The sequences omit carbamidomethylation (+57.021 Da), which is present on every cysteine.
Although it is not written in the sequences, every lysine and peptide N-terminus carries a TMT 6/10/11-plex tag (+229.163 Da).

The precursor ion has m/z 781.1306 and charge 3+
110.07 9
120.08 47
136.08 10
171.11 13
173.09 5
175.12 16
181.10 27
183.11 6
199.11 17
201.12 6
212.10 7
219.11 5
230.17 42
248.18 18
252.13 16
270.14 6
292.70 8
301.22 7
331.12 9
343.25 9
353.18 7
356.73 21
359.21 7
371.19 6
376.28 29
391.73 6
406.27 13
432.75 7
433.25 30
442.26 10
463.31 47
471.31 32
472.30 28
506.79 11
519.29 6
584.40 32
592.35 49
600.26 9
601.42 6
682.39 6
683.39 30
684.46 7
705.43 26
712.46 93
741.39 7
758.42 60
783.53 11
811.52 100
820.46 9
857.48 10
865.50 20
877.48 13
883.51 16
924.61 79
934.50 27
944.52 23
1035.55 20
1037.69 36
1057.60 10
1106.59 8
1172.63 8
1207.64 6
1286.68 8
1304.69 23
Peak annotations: internal PT-CO 171.11 | internal TA 173.09 | internal PT-H2O 181.10 | internal PT 199.11 | cleaved tag 230.17 | internal PTA-H2O 252.13 | internal PTA 270.14 | internal TGGD 331.12 | b1 343.25 | internal PTAT 371.19 | y1 376.28 | y2 463.31 | b2 471.31 | b3 584.40 | y3 592.35 | a4 684.46 | y4 705.43 | b4 712.46 | a5 783.53 | b5 811.52 | y5 820.46 | y6 877.48 | b6 924.61 | y7 934.50 | y8 1035.55 | b7 1037.69 | y9 1106.59 | y10 1207.64 | y11-H2O 1286.68 | y11 1304.69
Peptide call: LQLQVLLPTATGGDIESK
Posterior probability: 99%
Next best: none close
Molecular formula: C99[13C]8H183N23[15N]2O32 | Theoretical neutral mass: 2340.3670 Da | Bonds covered: 17 of 17 | Species: Synechococcus elongatus | Measured neutral mass: 2340.370 Da
Likely co-fragmented peptide: EIPNVTFAADLSVPTINTGR (3+), giving y1 175.12 | b2 472.30 | b4 683.39 | y7 758.42 | y8 857.48 | b6 883.51 | y9 944.52 | y10 1057.60 | y11 1172.63

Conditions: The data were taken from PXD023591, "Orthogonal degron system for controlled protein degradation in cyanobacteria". The sample derives from Synechococcus elongatus PCC 7942 = FACHB-805. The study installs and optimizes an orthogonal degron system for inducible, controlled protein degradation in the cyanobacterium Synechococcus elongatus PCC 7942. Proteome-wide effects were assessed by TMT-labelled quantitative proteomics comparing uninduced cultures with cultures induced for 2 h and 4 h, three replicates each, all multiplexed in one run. Experimental condition: strain: PCC 7942; method: TMT labelling, nanoLC-MS/MS Q Exactive HF-X, HCD DDA; mixed conditions: uninduced, 2 h induced, 4 h induced degron system (3 replicates each). Enzyme: trypsin.